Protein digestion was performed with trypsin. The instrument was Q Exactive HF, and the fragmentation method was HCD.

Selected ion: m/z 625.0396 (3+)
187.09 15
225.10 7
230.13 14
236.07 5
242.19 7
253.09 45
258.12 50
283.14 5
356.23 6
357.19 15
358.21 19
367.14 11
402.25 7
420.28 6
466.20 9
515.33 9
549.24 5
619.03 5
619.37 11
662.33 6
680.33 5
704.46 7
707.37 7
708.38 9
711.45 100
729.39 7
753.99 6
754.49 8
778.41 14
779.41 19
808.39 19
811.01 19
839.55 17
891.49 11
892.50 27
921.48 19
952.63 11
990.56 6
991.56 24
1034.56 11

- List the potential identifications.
  * DHNVTIQLLKPVIGIGR (99%)

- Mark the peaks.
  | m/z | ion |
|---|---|
| 402.25 | y4 |
| 515.33 | y5 |
| 711.45 | y7 |
| 356.23 | y7(2+) |
| 839.55 | y8 |
| 420.28 | y8(2+) |
| 952.63 | y9 |
| 704.46 | y13(2+) |
| 753.99 | y14(2+) |
| 811.01 | y15(2+) |
| 253.09 | b2 |
| 367.14 | b3 |
| 466.20 | b4 |
| 680.33 | b6 |
| 808.39 | b7 |
| 921.48 | b8 |
| 1034.56 | b9 |
| 549.24 | b5-H2O |
| 662.33 | b6-H2O |
| 225.10 | a2 |
| 619.03 | p-H2O(3+) |
| 619.37 | p-NH3(3+) |
| 242.19 | LK internal |
| 754.49 | y14(2+)+i |
Apparently also in the isolation window: AWVLATTFPNK, 2+, precursor 624.34. Ions: b2 258.12, b3 357.19, y3 358.21, y6 707.37, y7 778.41, y8 891.49, y9 990.56